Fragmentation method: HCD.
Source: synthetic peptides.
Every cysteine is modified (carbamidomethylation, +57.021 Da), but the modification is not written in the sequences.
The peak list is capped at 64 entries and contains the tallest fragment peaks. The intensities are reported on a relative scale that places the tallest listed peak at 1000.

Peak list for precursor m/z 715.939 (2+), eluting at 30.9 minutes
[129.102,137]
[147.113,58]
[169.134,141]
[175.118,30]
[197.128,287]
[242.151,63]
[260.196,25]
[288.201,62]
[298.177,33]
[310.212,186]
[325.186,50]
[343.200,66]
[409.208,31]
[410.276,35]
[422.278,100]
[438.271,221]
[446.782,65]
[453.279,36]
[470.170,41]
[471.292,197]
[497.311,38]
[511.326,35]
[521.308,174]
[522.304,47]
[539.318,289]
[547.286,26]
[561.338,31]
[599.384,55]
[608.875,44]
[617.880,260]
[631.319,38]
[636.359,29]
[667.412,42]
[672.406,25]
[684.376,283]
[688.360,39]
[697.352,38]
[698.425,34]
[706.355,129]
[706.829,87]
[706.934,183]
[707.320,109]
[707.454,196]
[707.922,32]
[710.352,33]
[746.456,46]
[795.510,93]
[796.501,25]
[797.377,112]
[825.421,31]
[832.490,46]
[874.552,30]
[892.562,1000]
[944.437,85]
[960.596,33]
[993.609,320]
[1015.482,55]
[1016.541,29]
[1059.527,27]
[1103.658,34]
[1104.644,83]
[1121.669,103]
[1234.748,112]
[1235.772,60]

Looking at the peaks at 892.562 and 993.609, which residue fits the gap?
The gap is 101.047, which matches threonine (T), residue mass 101.048.

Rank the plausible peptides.
PVLQTPPVKPNLK, 99%

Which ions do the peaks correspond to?
892.562 is y8, 993.609 is y9, 539.318 is b5, 197.128 is b2, 617.880 is y11^2, 438.271 is b4, 471.292 is y4, 310.212 is b3, 706.934 is precursor-18^2, 521.308 is b5-18, 169.134 is a2, 129.102 is y1-18, 1234.748 is y11, 1121.669 is y10, 422.278 is PPVK internal, 795.510 is y7, 1104.644 is y10-17, 343.200 is LQT internal, 446.782 is y8^2, 242.151 is LQ internal, 147.113 is y1, 599.384 is y5, 325.186 is PNL internal, 832.490 is b8, 608.875 is y11-18^2, 667.412 is y12^2, 497.311 is y9^2, 453.279 is y4-18, 410.276 is a4, 511.326 is a5, 1103.658 is y10-18, 960.596 is b9, 561.338 is y10^2, 260.196 is y2